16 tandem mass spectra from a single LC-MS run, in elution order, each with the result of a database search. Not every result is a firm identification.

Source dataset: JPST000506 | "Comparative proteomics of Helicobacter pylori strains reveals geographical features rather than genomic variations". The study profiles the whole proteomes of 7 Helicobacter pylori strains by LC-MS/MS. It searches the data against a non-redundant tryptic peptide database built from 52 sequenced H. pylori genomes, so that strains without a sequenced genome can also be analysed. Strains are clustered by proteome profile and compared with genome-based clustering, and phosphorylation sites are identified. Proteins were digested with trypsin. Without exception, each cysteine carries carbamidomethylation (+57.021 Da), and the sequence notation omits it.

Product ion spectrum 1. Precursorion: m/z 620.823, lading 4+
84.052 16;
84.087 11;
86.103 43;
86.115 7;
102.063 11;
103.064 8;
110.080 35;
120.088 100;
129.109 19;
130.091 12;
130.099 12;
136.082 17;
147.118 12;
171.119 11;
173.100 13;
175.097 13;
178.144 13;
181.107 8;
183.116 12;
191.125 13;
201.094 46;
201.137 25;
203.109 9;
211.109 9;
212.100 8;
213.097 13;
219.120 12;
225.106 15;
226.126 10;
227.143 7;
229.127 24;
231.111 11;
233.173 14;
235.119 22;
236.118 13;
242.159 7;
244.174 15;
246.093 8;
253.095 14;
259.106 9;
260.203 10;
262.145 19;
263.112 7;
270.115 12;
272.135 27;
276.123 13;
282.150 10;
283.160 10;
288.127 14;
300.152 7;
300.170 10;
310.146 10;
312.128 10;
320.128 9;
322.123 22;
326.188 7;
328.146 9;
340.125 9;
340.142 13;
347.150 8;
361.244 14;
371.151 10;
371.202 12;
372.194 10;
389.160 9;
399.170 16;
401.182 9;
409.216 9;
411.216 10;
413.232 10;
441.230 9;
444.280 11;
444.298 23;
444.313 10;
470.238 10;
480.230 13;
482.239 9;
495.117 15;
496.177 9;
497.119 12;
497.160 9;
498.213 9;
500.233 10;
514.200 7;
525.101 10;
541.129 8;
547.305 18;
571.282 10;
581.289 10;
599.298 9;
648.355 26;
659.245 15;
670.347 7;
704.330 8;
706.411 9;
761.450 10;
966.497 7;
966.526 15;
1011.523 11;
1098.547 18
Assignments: y3 +TLK (361.244); y5 +GE (547.305); y6 +T (648.355); y7 +I (761.450); y9 +SY (1011.523); y10 +S (1098.547); b3 +EVA (300.152); b5 +EA (500.233); b6 +V (599.298); b7 +A (670.347); b2-H2O (211.109); b3-H2O (282.150); b6-H2O (581.289)
Best hit: EVAEAVAFLLSDHSSYITGETLK [90%]

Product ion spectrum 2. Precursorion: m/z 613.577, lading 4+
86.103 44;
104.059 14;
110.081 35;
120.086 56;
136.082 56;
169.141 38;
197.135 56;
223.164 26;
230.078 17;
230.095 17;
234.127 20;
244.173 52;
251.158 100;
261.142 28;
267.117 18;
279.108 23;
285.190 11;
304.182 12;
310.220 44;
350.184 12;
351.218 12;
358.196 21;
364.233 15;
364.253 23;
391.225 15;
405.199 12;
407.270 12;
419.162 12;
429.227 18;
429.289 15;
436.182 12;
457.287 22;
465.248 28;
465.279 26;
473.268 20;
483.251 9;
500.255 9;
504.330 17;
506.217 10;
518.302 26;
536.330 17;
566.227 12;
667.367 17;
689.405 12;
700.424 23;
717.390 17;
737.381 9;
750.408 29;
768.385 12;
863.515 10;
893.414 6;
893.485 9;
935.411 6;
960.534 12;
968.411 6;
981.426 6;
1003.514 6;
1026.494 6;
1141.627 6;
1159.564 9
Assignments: no assignments
Best hit: no confident match

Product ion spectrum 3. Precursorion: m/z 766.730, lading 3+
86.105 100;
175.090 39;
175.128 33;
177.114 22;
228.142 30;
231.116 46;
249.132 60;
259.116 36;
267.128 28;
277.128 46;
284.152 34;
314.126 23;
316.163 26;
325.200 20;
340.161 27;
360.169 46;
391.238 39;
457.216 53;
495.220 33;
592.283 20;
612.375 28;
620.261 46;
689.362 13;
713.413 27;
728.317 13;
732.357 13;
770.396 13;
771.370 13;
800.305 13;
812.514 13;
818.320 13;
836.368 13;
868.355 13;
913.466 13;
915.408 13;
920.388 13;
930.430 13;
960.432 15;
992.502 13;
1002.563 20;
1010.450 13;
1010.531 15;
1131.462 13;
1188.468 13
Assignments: no assignments
Best hit: no reliable match

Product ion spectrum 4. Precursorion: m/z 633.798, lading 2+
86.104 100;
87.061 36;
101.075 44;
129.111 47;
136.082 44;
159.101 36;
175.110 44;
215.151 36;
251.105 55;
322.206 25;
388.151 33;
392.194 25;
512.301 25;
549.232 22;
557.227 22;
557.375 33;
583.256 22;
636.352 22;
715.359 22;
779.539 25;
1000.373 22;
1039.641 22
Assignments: no assignments
Best hit: unidentified

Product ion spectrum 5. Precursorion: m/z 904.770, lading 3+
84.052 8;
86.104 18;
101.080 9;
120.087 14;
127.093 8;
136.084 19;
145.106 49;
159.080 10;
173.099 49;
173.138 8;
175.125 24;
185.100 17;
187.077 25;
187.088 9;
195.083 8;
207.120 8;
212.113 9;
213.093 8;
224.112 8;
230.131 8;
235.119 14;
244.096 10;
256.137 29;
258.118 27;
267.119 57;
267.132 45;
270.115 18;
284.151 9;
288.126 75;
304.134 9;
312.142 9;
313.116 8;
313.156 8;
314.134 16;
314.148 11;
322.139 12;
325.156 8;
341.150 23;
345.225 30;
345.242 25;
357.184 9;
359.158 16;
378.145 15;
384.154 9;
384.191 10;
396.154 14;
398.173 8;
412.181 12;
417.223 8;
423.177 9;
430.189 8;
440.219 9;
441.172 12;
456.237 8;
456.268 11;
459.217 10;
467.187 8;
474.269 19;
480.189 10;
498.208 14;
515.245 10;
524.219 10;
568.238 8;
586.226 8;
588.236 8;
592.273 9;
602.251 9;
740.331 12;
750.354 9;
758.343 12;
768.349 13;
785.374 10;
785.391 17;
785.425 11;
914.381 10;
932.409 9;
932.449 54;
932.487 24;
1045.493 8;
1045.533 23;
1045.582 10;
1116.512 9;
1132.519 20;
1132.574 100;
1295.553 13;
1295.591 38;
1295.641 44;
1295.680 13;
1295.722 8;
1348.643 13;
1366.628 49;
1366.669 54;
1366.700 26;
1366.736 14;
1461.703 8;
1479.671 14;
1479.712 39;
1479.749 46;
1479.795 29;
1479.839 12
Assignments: no assignments
Best hit: no reliable match

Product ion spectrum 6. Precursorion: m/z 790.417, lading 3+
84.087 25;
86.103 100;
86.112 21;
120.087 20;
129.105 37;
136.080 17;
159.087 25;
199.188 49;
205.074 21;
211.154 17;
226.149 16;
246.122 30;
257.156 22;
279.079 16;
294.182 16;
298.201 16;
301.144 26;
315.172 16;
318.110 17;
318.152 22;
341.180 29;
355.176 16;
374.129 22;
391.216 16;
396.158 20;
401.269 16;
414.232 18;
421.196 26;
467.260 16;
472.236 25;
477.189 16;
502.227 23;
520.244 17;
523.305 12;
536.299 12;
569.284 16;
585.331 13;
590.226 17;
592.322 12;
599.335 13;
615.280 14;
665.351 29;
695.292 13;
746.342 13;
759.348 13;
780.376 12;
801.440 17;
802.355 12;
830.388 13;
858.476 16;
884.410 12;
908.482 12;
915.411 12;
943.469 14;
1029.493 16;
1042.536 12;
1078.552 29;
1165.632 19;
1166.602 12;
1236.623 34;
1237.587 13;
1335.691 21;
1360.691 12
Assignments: y2 +FK (294.182); y4 +EL (536.299); y5 +E (665.351); y6 +D (780.376); y7 +K (908.482); y11 (1237.587); y16-NH3^2 (884.410)
Best hit: LISASLM[Oxidation]MGLVASGNKDEELFK [40%]; LISASLMM[Oxidation]GLVASGNKDEELFK [40%]; none of these [20%]

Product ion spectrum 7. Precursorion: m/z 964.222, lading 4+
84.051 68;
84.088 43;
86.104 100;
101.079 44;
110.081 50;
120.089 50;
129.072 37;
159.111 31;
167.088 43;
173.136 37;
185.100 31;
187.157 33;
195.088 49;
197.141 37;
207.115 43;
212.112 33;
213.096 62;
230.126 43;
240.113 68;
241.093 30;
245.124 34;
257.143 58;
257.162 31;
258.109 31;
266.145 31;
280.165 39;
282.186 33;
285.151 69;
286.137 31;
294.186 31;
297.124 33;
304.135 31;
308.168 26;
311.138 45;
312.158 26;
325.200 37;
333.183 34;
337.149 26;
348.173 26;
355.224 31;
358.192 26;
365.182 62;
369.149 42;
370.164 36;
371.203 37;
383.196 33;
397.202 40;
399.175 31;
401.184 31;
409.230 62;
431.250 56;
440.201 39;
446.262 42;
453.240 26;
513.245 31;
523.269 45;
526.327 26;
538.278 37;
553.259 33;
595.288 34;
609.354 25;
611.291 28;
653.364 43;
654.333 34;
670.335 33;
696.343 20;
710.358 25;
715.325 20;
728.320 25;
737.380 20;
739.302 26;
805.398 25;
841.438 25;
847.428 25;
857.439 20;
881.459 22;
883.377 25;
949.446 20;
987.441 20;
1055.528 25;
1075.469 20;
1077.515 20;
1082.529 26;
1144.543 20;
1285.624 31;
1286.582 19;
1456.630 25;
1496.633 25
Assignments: no assignments
Best hit: unknown

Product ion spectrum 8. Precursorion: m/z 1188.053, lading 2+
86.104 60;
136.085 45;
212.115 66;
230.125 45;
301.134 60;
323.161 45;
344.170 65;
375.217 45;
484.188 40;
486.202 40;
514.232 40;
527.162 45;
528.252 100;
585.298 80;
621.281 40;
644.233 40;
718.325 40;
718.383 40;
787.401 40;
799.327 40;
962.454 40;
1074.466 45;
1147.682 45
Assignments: no assignments
Best hit: unassigned

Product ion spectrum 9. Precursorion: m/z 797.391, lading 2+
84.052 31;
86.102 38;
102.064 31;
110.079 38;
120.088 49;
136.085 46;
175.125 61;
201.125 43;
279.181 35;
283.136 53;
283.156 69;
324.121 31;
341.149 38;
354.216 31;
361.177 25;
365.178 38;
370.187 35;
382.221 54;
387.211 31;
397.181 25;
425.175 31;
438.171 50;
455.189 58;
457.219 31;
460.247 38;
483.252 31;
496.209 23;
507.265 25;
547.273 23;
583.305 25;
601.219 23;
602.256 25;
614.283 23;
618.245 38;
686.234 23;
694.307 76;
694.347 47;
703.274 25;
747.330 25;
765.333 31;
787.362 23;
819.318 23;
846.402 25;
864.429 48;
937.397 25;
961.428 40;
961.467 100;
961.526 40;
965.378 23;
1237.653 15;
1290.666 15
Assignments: y5 (694.307); y7 +GL (864.429); b5 (602.256); b7 +KG (787.362); y7-H2O (846.402)
Best hit: [Acetyl]-MVSQNKGLNEFER [50%]; none of these [50%]

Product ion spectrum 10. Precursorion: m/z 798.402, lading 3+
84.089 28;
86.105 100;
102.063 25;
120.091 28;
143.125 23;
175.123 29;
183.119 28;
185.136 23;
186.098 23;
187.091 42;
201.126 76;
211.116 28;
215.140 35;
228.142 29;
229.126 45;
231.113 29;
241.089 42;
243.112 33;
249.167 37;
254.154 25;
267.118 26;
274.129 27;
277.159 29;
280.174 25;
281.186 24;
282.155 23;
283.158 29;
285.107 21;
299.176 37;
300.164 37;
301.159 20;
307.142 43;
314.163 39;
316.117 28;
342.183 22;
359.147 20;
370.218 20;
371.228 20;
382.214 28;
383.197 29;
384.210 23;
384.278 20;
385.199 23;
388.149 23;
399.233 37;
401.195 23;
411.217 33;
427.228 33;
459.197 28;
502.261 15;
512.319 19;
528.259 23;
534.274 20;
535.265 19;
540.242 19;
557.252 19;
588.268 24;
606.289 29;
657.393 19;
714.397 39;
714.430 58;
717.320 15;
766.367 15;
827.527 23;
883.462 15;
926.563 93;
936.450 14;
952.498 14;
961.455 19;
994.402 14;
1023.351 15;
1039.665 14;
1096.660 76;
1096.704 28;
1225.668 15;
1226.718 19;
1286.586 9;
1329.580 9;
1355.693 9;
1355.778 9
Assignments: no assignments
Best hit: none found

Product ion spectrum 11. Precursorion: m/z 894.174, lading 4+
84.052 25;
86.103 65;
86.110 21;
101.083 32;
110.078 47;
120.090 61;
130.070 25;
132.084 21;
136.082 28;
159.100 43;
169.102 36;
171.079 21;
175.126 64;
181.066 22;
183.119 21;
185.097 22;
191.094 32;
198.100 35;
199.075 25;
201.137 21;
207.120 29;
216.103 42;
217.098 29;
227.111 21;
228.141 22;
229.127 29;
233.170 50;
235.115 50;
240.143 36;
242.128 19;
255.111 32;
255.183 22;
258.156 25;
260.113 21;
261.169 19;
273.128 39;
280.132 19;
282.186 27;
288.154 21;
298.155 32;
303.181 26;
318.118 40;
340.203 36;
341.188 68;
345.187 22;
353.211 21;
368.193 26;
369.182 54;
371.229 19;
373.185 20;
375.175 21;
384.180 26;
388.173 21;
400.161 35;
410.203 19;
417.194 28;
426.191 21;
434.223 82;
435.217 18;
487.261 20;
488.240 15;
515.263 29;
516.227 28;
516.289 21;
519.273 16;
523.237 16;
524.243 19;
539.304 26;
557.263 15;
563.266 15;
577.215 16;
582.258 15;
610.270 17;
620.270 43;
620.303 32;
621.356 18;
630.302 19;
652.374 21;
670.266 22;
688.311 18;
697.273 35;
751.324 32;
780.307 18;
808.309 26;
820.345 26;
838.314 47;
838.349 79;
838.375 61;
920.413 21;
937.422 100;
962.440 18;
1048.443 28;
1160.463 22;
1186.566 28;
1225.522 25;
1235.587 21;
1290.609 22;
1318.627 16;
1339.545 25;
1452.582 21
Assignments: y2 +QR (303.181); y3 +M (434.223); y4 +E (563.266); y5 +G (620.270); y6 +M (751.324); y7 +S (838.349); y8 +V (937.422); y10 +CQ (1225.522); y11 +N (1339.545); y3-NH3 (417.194); y4-H2O^2 (273.128); y7-H2O (820.345); y8-NH3 (920.413); y9-NH3 (1048.443); y9-H2O^2 (524.243); b3-H2O (255.111); b4-H2O (368.193); b4-NH3 (369.182); b5-H2O (515.263); b11-H2O (1186.566); internal-LNCQ (516.227)
Best hit: QSGLFIQSEVDEHPALAWLLNCQVSMGEMQR [80%]; QSGLFIQSEVNEHPALAWLLDCQVSMGEMQR [10%]

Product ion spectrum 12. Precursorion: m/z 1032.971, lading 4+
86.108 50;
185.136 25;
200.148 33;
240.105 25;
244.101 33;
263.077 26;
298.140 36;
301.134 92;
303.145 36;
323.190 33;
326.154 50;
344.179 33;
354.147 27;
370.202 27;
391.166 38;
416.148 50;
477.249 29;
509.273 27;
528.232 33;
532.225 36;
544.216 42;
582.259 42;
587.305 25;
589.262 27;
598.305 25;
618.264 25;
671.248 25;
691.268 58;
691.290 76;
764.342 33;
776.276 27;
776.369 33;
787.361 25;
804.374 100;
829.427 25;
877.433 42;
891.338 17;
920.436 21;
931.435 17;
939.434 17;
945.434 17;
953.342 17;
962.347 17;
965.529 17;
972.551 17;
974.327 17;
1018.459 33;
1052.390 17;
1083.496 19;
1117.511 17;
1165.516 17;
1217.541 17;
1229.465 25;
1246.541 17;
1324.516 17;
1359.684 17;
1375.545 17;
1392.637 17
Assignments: y6 (764.342); y7 +L (877.433); y12 (1359.684); b2 +YH (301.134); b3 +D (416.148); b4 +Q (544.216); b5 +F (691.290); b6 +I (804.374); b8 +VD (1018.459); b9 +M[Oxidation] (1165.516); y5-NH3 (618.264); y8-NH3 (931.435); b14-H2O^2 (787.361); internal-DQF (391.166)
Best hit: YHDQFIVDM[Oxidation]IQGGAGTSTNMNMNEVIANLALEYMGHK [80%]; YHDQFIVDMIQGGAGTSTNMNM[Oxidation]NEVIANLALEYMGHK [5%]; YHDQFIVDMIQGGAGTSTNM[Oxidation]NMNEVIANLALEYMGHK [5%]

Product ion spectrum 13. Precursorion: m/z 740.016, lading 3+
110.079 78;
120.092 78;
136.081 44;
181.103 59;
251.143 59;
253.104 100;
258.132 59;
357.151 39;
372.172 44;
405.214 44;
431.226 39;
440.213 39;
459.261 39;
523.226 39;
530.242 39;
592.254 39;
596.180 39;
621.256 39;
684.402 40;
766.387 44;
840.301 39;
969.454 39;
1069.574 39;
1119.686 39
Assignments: no assignments
Best hit: not identified

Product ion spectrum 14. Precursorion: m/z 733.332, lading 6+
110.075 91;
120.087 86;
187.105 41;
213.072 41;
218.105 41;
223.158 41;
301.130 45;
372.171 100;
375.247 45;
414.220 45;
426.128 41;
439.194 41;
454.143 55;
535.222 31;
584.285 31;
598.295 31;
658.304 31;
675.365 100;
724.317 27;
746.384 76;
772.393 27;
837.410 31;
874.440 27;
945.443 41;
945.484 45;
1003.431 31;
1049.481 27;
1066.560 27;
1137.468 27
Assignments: y5 (675.365); y6 +A (746.384); y7 +Q (874.440); y8 +A (945.484)
Best hit: MGNANMIDSMIHDGLWDAFNDYHMGITADNVAQAYHISR [55%]; none of these [45%]

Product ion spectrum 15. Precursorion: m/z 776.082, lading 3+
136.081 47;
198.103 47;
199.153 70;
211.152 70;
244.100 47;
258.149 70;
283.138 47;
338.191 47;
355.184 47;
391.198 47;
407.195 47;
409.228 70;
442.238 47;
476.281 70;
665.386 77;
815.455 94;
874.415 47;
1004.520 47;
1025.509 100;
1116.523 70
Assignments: no assignments
Best hit: no peptide assigned

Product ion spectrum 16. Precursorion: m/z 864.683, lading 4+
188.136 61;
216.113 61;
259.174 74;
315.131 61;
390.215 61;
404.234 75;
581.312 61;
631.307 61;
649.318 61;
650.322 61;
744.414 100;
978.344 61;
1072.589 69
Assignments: no assignments
Best hit: none found